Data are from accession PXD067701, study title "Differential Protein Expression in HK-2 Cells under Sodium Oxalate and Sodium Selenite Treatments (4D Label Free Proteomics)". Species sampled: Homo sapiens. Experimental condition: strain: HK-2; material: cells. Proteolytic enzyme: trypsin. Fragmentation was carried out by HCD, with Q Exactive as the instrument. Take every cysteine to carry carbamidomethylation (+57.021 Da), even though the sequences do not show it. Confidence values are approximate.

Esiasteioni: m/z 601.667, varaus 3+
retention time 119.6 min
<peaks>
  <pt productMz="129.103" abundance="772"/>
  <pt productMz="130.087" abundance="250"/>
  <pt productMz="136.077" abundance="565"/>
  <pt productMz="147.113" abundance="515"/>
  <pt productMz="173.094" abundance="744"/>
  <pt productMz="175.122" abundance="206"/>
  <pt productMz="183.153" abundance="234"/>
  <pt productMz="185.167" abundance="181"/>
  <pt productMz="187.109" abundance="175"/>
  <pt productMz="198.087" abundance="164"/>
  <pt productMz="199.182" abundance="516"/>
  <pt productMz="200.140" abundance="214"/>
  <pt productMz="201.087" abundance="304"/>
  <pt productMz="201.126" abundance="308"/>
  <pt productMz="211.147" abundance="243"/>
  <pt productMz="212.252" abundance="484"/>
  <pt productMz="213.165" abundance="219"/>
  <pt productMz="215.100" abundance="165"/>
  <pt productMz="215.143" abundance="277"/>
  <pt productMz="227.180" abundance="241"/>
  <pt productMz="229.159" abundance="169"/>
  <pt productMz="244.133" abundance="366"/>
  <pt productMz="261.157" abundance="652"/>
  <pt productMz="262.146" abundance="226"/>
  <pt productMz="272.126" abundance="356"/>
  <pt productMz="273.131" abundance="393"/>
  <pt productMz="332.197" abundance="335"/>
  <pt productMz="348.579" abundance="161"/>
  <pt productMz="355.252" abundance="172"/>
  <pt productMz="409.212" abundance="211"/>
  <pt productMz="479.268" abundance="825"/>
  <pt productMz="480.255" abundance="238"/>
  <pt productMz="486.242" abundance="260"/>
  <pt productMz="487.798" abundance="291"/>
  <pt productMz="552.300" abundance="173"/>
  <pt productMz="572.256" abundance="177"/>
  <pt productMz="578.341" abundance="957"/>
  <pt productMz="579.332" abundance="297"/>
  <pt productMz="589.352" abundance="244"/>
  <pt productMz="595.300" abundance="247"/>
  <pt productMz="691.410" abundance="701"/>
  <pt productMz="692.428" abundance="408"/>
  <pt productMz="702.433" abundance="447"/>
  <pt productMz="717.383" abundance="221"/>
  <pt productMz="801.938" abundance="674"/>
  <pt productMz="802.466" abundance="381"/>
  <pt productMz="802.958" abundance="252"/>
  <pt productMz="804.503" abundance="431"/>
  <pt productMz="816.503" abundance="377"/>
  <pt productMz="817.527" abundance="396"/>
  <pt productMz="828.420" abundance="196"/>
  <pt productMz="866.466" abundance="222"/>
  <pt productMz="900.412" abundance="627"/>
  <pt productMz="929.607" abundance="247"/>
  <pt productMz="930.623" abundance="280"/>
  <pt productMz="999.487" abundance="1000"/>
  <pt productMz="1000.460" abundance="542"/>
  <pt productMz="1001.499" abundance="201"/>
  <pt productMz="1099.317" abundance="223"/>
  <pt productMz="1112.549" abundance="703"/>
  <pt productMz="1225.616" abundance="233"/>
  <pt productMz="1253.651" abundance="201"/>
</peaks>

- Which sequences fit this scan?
  AEDELRDAVLLVFANK (prob. 0.99)

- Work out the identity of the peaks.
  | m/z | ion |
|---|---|
| 999.49 | b9 |
| 578.34 | y5 |
| 479.27 | y4 |
| 129.10 | y1-H2O |
| 173.09 | a2 |
| 1112.55 | b10 |
| 691.41 | y6 |
| 801.94 | y14(2+) |
| 261.16 | y2 |
| 900.41 | b8 |
| 147.11 | y1 |
| 804.50 | y7 |
| 244.13 | y2-NH3 |
| 332.20 | y3 |
| 201.09 | b2 |
| 487.80 | y9(2+) |
| 130.09 | y1-NH3 |
| 866.47 | y15(2+) |

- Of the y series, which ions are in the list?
  y1, y2, y3, y4, y5, y6, y7, y9, y14 and y15.

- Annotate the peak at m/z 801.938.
  You are looking at y14(2+) at m/z 801.938, which corresponds to the last 14 residues (DELRDAVLLVFANK), charge 2+.